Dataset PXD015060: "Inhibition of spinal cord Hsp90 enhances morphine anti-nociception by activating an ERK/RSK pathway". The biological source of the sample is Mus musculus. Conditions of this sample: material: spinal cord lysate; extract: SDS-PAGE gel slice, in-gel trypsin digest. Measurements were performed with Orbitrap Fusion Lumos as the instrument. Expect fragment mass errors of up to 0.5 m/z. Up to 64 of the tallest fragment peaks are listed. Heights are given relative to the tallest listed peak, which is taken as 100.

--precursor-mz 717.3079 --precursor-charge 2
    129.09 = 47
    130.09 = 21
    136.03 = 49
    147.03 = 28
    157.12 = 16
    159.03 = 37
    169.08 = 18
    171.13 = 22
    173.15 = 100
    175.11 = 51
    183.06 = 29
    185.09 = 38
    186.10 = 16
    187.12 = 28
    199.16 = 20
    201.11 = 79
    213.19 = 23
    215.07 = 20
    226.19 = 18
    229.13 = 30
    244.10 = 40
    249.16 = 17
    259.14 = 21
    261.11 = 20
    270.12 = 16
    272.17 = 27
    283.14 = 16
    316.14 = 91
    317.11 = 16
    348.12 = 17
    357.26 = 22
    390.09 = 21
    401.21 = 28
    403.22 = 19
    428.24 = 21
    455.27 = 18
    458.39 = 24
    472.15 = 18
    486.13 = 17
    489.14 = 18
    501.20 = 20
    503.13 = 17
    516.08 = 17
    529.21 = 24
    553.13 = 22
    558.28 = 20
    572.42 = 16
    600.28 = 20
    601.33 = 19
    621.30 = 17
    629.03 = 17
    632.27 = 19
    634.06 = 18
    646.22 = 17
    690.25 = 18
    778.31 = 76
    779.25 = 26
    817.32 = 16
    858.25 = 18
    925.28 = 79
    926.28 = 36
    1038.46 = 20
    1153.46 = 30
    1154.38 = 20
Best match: S(ph)LDLFGCEVTNR (confidence 99%)
Formula: C57H93N16O23PS; Mass error: -3.2 ppm; Protein's organism: Mus musculus; Precursor neutral mass: 1432.601 Da
Assignments:
    129.09 = 47 [unassigned]
    130.09 = 21 [unassigned]
    136.03 = 49 [unassigned]
    147.03 = 28 [unassigned]
    157.12 = 16 [y_1-H2O]
    159.03 = 37 [unassigned]
    169.08 = 18 [unassigned]
    171.13 = 22 [unassigned]
    173.15 = 100 [unassigned]
    175.11 = 51 [y_1]
    183.06 = 29 [b_2-H3PO4]
    185.09 = 38 [unassigned]
    186.10 = 16 [unassigned]
    187.12 = 28 [unassigned]
    199.16 = 20 [unassigned]
    201.11 = 79 [unassigned]
    213.19 = 23 [unassigned]
    215.07 = 20 [unassigned]
    226.19 = 18 [unassigned]
    229.13 = 30 [unassigned]
    244.10 = 40 [unassigned]
    249.16 = 17 [unassigned]
    259.14 = 21 [unassigned]
    261.11 = 20 [unassigned]
    270.12 = 16 [unassigned]
    272.17 = 27 [y_2-NH3]
    283.14 = 16 [unassigned]
    316.14 = 91 [unassigned]
    317.11 = 16 [unassigned]
    348.12 = 17 [unassigned]
    357.26 = 22 [unassigned]
    390.09 = 21 [y_3]
    401.21 = 28 [unassigned]
    403.22 = 19 [unassigned]
    428.24 = 21 [unassigned]
    455.27 = 18 [unassigned]
    458.39 = 24 [unassigned]
    472.15 = 18 [y_4-NH3]
    486.13 = 17 [unassigned]
    489.14 = 18 [y_4]
    501.20 = 20 [unassigned]
    503.13 = 17 [unassigned]
    516.08 = 17 [unassigned]
    529.21 = 24 [unassigned]
    553.13 = 22 [unassigned]
    558.28 = 20 [b_5-H3PO4]
    572.42 = 16 [unassigned]
    600.28 = 20 [y_5-H2O]
    601.33 = 19 [unassigned]
    621.30 = 17 [unassigned]
    629.03 = 17 [unassigned]
    632.27 = 19 [unassigned]
    634.06 = 18 [y_11²⁺]
    646.22 = 17 [unassigned]
    690.25 = 18 [unassigned]
    778.31 = 76 [y_7]
    779.25 = 26 [y_7 13C]
    817.32 = 16 [unassigned]
    858.25 = 18 [unassigned]
    925.28 = 79 [y_8]
    926.28 = 36 [y_8 13C]
    1038.46 = 20 [y_9]
    1153.46 = 30 [y_10]
    1154.38 = 20 [y_10 13C]